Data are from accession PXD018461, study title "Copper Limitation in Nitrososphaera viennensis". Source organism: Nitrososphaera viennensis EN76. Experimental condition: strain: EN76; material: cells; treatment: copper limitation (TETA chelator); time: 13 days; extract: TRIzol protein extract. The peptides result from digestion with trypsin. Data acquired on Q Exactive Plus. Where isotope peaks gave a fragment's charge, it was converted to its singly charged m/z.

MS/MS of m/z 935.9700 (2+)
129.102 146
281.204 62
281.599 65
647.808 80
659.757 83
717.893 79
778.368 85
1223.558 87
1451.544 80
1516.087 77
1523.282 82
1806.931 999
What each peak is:
| m/z | ion |
|---|---|
| 1223.558 | b11 |
| 647.808 | b12++ |
| 129.102 | y1-H2O |
Likeliest peptide: VVDEADRSVHDALM(+15.99)VAK
Estimated probability: 0.60
Alternatives: something else 0.40
Neutral mass: 1869.925 Da